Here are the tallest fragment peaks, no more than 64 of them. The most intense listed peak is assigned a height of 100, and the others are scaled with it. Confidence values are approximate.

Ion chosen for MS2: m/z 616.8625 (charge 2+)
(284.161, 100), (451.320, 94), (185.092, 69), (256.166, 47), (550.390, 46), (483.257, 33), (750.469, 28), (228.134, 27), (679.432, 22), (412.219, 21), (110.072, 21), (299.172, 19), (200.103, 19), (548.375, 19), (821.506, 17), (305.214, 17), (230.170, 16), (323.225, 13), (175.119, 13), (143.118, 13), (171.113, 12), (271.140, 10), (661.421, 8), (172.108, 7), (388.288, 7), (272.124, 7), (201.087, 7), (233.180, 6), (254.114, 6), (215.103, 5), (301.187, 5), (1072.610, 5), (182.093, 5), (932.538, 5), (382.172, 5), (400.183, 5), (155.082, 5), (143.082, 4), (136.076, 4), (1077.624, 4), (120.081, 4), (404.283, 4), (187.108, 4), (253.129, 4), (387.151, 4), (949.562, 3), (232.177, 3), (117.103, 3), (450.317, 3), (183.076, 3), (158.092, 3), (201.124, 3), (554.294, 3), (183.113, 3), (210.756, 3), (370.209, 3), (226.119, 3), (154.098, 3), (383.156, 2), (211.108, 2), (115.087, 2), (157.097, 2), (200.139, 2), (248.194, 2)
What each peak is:
y_1 +K[TMTpro]	451.320
y_2 +V	550.390
y_3 +E	679.432
y_4 +A	750.469
y_5 +A	821.506
y_6 +Q	949.562
b_2 +[Acetyl]-AA	185.092
b_3 +V	284.161
b_4 +Q	412.219
b_5 +A	483.257
b_6 +A	554.294
y_3-H2O	661.421
y_6-NH3	932.538
a_2	157.097
a_3	256.166
int. AA-CO	115.087
int. AA	143.082
int. AV-CO	143.118
int. AV	171.113
int. QA-CO	172.108
int. AE-H2O	183.076
int. QA	200.103
int. VQ-CO	200.139
int. AE	201.087
int. VQ	228.134
int. AAE-H2O	254.114
int. QAA	271.140
int. AAE	272.124
int. AVQ	299.172
int. AVQA	370.209
int. QAAE	400.183
whole tag	305.214
Call: [Acetyl]-AAVQAAEVK[TMTpro]
Probability: 99%
Theoretical neutral mass: 1231.7097 Da | Precursor error: +0.6 ppm | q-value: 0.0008 | Residues whose order the peaks leave open: A1-A2

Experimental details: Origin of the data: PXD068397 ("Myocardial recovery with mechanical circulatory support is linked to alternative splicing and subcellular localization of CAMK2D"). The sample material stems from Homo sapiens. The protein sample was treated with trypsin for digestion. Instrument | Q Exactive HF-X. Fragments with a clear isotope pattern were recalculated as singly charged ions.